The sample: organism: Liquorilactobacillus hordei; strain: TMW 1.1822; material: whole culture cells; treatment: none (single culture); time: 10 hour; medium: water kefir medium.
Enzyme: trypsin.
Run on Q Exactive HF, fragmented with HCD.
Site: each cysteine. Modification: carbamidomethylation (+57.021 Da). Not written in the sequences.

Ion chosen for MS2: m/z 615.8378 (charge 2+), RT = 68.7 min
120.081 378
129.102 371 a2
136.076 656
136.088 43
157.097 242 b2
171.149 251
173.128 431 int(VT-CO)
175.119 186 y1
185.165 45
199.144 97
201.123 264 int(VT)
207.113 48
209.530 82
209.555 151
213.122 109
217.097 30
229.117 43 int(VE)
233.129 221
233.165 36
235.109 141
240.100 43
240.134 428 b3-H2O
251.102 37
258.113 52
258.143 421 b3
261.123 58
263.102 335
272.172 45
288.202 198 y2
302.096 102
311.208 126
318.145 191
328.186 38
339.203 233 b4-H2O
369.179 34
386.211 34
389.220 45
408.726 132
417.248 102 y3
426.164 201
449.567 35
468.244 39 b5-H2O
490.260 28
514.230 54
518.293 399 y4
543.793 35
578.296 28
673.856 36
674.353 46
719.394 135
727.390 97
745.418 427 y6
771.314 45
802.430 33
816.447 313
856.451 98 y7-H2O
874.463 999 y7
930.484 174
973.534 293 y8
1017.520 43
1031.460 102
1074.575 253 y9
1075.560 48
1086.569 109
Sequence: GVTVEQVTELR
Chance of being right: 99%
Chemical formula: C52H91N15O19; Error: -0.4 ppm; Species: Liquorilactobacillus hordei; Measured neutral mass: 1229.661 Da; Order taken from the database: G1-V2, Q6-V7